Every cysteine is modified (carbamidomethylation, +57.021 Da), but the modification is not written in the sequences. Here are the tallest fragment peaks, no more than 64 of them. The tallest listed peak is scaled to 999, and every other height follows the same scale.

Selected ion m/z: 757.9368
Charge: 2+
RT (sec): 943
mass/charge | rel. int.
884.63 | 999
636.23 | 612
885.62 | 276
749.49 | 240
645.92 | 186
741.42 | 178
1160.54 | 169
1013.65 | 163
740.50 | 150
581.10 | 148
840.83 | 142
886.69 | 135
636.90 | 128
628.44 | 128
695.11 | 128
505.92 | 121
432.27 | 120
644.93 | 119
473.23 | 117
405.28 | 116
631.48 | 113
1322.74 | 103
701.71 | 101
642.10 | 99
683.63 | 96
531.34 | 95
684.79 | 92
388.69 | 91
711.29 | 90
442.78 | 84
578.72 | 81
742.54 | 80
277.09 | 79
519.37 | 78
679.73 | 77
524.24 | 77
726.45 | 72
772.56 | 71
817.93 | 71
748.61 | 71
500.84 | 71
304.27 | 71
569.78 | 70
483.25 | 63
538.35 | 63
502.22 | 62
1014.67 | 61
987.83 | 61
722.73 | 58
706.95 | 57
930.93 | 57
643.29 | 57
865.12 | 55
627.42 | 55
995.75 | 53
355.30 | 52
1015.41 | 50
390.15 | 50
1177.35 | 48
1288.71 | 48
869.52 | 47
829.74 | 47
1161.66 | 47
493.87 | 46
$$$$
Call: LIQFEPQKVKER (prob. 0.99)
Modified residues: none; Chemical formula: C69H115N19O19; Calculated mass: 1513.8617 Da; Precursor mass error: -1.7 ppm; Share of listed intensity explained: 48%; Bond coverage: 8 of 11; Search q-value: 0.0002; Protein: Recoverin (Rcvrn, Q8VH47); Residues whose order the peaks leave open: P6-K8, E11-R12
Interpreted peaks: 304.27 -> y2, 355.30 -> b3, 432.27 -> y3, 442.78 -> y7++, 502.22 -> b4, 531.34 -> y4, 581.10 -> y9++, 631.48 -> b5, 636.23 -> y10-H2O++, 644.93 -> y10++, 701.71 -> y11++, 711.29 -> b6-NH3, 884.63 -> y7, 885.62 -> y7 iso1, 995.75 -> y8-H2O, 1013.65 -> y8, 1014.67 -> y8 iso1, 1160.54 -> y9, 1161.66 -> y9 iso1, 1288.71 -> y10, 1322.74 -> b11-H2O

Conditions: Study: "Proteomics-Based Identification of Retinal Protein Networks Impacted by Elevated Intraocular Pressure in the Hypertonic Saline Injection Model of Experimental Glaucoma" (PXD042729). The sample was taken from Rattus norvegicus. Retinal protein extraction, reduction, alkylation and trypsin digestion; nanoLC on a 15 cm EASY-Spray PepMap C18 column with a 2 h gradient; data-dependent CID MS/MS on an LTQ Orbitrap Velos Pro; two technical repeats per sample. Conditions of this sample: strain: Brown Norway; material: retina; health: ocular hypertension; treatment: hypertonic saline episcleral vein injection; time: 3 weeks after ocular hypertension. Proteins were cut into peptides with trypsin. Run on LTQ Orbitrap Velos. MS2 resolution: low (0.5 m/z tolerance).